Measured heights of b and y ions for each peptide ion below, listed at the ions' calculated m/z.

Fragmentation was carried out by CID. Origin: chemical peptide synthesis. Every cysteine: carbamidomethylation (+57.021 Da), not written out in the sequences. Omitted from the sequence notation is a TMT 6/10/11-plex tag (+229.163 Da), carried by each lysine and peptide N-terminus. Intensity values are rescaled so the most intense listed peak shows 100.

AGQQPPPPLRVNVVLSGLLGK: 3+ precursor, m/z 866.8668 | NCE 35
273.694 1 y3^2
301.207 5 b1
358.229 5 b2
376.276 6 y1
433.297 23 y2
458.805 7 y7^2
486.287 25 b3
546.381 17 y3
614.346 77 b4
636.375 10 b10^2
659.465 6 y4
685.909 6 b11^2
711.399 7 b5
716.487 15 y5
742.480 12 y12^2
792.465 13 b13^2
799.022 2 y13^2
803.519 24 y6
808.451 2 b6
841.999 17 b14^2
847.548 4 y14^2
896.075 11 y15^2
898.541 14 b15^2
916.603 17 y7
942.057 8 b16^2
944.601 23 y16^2
970.568 20 b17^2
993.127 100 y17^2
1015.671 11 y8
1027.110 15 b18^2
1057.157 6 y18^2
1083.652 33 b19^2
1112.162 12 b20^2
1114.740 4 y9
1115.641 4 b9
1121.186 12 y19^2
1149.697 29 y20^2
1228.783 4 y10
1327.851 5 y11
1682.990 1 b14
1791.142 1 y15

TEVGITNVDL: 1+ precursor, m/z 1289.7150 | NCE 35
460.240 12 y4
559.329 15 b3
616.350 20 b4
729.434 31 b5
830.462 17 y8
944.525 38 b7
1043.593 61 b8
1158.620 100 b9

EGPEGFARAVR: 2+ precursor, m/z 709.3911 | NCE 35
274.187 1 y2
345.224 5 y3
359.213 26 b1
360.219 4 y6^2
388.730 7 y7^2
416.234 7 b2
501.326 3 y4
513.287 4 b3
530.288 100 y10^2
537.282 9 b8^2
572.363 5 y5
622.335 26 b10^2
642.330 50 b4
699.351 5 b5
719.431 1 y6
776.453 40 y7
846.419 9 b6
917.457 6 b7
1002.548 4 y9
1059.569 25 y10
1073.558 5 b8
1144.595 3 b9
1243.663 22 b10

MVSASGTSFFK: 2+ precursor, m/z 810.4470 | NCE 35
361.211 61 b1
376.276 32 y1
460.279 50 b2
523.344 35 y2
547.311 39 b3
618.348 35 b4
670.413 26 y3
705.380 33 b5
757.445 39 y4
762.402 16 b6
858.492 19 y5
863.449 23 b7
915.514 51 y6
950.481 17 b8
1002.546 72 y7
1073.583 40 y8
1097.550 15 b9
1160.615 100 y9
1244.618 26 b10
1259.683 60 y10

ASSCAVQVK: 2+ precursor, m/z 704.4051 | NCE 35
301.207 24 b1
376.276 94 y1
388.239 16 b2
475.271 80 b3
554.305 2 y8^2
603.403 73 y3
635.302 51 b4
706.339 4 b5
773.508 29 y5
805.408 90 b6
933.539 100 y6
1020.571 22 y7
1032.535 57 b8
1107.603 49 y8

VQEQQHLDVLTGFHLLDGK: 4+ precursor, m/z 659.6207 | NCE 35
329.239 3 b1
376.276 4 y1
433.297 43 y2
456.279 5 y6^2
457.297 3 b2
476.952 2 y11^3
490.262 22 b6^2
529.813 1 y7^2
546.804 15 b7^2
548.324 36 y3
558.324 3 y8^2
586.340 6 b3
598.675 5 y14^3
604.317 53 b8^2
608.848 5 y9^2
621.330 100 b14^3
641.361 2 y15^3
661.408 1 y4
665.390 2 y10^2
684.048 1 y16^3
696.719 31 b16^3
710.393 12 b10^2
714.398 8 b4
735.062 32 b17^3
754.069 4 b18^3
760.917 6 b11^2
772.438 25 y12^2
774.492 19 y5
789.428 23 b12^2
828.980 17 y13^2
842.457 12 b5
862.962 39 b13^2
897.509 6 y14^2
911.551 3 y6
931.492 6 b14^2
979.516 1 b6

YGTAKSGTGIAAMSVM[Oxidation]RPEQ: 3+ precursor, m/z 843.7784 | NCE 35
373.172 12 y3
393.234 7 b1
450.255 3 b2
490.302 7 b5^2
497.228 1 y8^2
529.273 5 y4
533.818 10 b6^2
551.303 2 b3
562.329 9 b7^2
612.853 22 b8^2
622.340 3 b4
641.364 51 b9^2
676.308 10 y5
697.906 100 b10^2
703.842 1 y13^2
732.353 1 y14^2
733.424 91 b11^2
768.943 82 b12^2
775.377 8 y6
775.869 3 y15^2
862.409 14 y7
877.979 22 b14^2
927.513 14 b15^2
954.498 3 y16^2
979.598 2 b5
990.016 4 y17^2
993.449 11 y8
1001.031 27 b16^2
1040.540 1 y18^2
1064.486 13 y9
1066.630 3 b6
1069.051 18 y19^2
1079.082 12 b17^2
1123.651 1 b7
1135.523 19 y10
1224.699 1 b8
1248.608 2 y11
1305.629 3 y12
1394.804 1 b10
1463.698 2 y14
1465.842 2 b11
1550.730 2 y15

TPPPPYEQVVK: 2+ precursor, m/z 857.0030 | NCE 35
331.218 9 b1
376.276 3 y1
475.344 3 y2
574.413 1 y3
594.845 26 y8^2
643.371 9 y9^2
691.898 100 y10^2
702.471 2 y4
831.514 1 y5
1091.630 1 y7
1188.683 6 y8
1285.735 3 y9
1337.730 1 b10
1382.788 20 y10

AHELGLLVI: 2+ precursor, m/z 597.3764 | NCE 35
231.170 1 y2
369.211 7 b5^2
425.753 38 b6^2
482.295 100 b7^2
531.829 50 b8^2
567.309 1 b3
680.393 2 b4
737.414 1 b5
850.498 6 b6
963.582 5 b7

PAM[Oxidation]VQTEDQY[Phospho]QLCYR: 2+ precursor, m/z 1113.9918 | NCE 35
338.182 11 y2
398.260 50 b2
498.213 39 y3
545.295 49 b3
555.726 3 y7^2
611.297 38 y4
613.239 5 y8^2
644.364 37 b4
677.760 5 y9^2
728.284 2 y10^2
739.356 50 y5
772.422 55 b5
792.313 11 y11^2
841.848 5 y12^2
873.470 37 b6
915.365 4 y13^2
950.884 100 y14^2
982.385 90 y6
1002.513 88 b7
1117.540 23 b8
1225.471 78 y8
1245.598 20 b9
1354.513 21 y9
1455.561 93 y10
1488.628 15 b10
1583.620 7 y11
1616.687 19 b11
1682.688 44 y12
1729.771 25 b12
1829.723 15 y13
1889.801 4 b13
1900.760 7 y14

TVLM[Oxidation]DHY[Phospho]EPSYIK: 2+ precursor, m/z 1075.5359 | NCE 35
331.218 7 b1
376.276 35 y1
430.286 17 b2
489.360 22 y2
543.370 22 b3
604.794 2 y7^2
652.423 20 y3
657.786 3 b8^2
673.323 2 y8^2
690.406 10 b4
730.837 2 y9^2
739.455 3 y4
749.828 2 b10^2
804.354 5 y10^2
805.433 72 b5
831.360 2 b11^2
836.508 100 y5
860.896 4 y11^2
887.902 7 b12^2
910.431 12 y12^2
942.492 17 b6
965.551 27 y6
1185.521 10 b7
1208.580 15 y7
1314.564 36 b8
1345.639 89 y8
1411.617 2 b9
1460.666 12 y9
1498.649 4 b10
1607.701 7 y10
1661.712 5 b11
1720.786 7 y11
1774.796 22 b12
1819.854 2 y12

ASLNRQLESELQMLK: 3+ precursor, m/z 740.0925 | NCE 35
301.207 5 b1
310.704 1 y3^2
376.276 45 y1
386.237 14 b5^2
388.239 4 b2
450.267 4 b6^2
489.360 44 y2
501.323 5 b3
506.809 8 b7^2
539.312 1 y7^2
571.330 50 b8^2
603.834 3 y8^2
614.846 14 b9^2
615.366 15 b4
620.400 38 y3
660.376 6 y9^2
679.367 100 b10^2
724.405 2 y10^2
748.459 17 y4
771.467 3 b5
799.939 79 b12^2
802.456 4 y11^2
859.477 9 y12^2
861.543 24 y5
865.459 49 b13^2
899.526 3 b6
916.019 8 y13^2
922.001 25 b14^2
959.535 17 y14^2
990.586 3 y6
1012.610 4 b7
1077.618 19 y7
1141.653 4 b8
1206.660 3 y8
1319.744 2 y9
1357.727 4 b10
1447.803 3 y10
1470.811 5 b11
1598.870 1 b12

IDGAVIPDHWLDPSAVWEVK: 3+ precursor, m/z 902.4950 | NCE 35
343.254 4 b1
376.276 11 y1
458.281 9 b2
475.344 6 y2
515.303 1 b3
572.832 4 y8^2
574.319 20 b9^2
586.340 4 b4
604.387 7 y3
630.345 1 y9^2
667.359 23 b10^2
685.408 14 b5
686.887 2 y10^2
723.901 25 b11^2
779.927 4 y11^2
781.414 100 b12^2
790.466 25 y4
798.492 37 b6
829.941 5 b13^2
848.456 9 y12^2
873.457 10 b14^2
889.534 9 y5
908.975 4 b15^2
954.496 11 y14^2
958.509 19 b16^2
960.572 5 y6
1010.572 13 b8
1047.604 3 y7
1051.549 5 b17^2
1096.091 1 y17^2
1116.070 14 b18^2
1124.602 7 y18^2
1144.656 73 y8
1147.631 7 b9
1165.605 10 b19^2
1182.115 3 y19^2
1259.683 24 y9
1372.767 14 y10
1446.794 2 b11
1558.847 4 y11
1561.821 5 b12

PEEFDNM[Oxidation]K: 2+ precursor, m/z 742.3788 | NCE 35
376.276 8 y1
456.266 19 b2
523.311 3 y2
585.308 21 b3
637.354 51 y3
732.377 5 b4
752.381 2 y4
847.404 100 b5
899.449 11 y5
961.446 6 b6
1028.492 10 y6
1108.482 3 b7
1157.535 1 y7